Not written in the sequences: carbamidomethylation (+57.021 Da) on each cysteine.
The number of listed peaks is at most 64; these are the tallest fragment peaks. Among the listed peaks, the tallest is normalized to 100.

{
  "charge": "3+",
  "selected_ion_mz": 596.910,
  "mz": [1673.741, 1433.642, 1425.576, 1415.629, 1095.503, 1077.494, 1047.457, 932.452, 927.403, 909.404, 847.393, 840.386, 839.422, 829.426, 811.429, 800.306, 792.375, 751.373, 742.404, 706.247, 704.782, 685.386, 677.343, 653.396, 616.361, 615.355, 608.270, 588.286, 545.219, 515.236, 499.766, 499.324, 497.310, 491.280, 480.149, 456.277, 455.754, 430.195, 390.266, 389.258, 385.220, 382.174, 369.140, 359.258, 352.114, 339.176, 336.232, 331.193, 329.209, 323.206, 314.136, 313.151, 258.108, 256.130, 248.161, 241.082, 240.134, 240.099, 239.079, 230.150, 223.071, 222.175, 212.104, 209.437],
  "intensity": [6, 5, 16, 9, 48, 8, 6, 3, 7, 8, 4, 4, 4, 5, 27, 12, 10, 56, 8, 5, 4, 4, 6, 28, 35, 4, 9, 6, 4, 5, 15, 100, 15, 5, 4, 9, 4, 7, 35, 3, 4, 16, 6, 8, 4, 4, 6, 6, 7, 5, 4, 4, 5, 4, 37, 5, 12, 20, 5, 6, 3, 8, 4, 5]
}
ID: EQEEKS[Phospho]GEDGEKDTK
Estimated confidence: almost certain
Chemical formula: C67H110N19O36P
Calculated mass: 1787.7098 Da
Bonds covered: 5 of 14
Protein match: Matrin-3 (MATR3, P43243)
Protein positions: 626-640
Protein's organism: Homo sapiens
Measured neutral mass: 1787.708 Da
Ions assigned:
  230.150 y(2)-H2O
  240.099 b(2)-H2O
  241.082 b(2)-NH3
  248.161 y(2)
  258.108 b(2)
  314.136 b(5)-NH3++
  339.176 y(6)++
  369.140 b(3)-H2O
  491.280 y(4)
  588.286 y(11)-H3PO4++
  677.343 y(6)
  792.375 y(7)
  1047.457 y(10)-H3PO4
  1433.642 y(13)-H3PO4

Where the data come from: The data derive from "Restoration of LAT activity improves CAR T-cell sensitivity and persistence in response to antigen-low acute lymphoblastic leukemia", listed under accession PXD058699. Origin (species): Homo sapiens. Protein cleavage by trypsin. Note that the instrument was Q Exactive HF-X. Processing: isotope clusters collapsed and converted to charge 1; other peaks left as measured.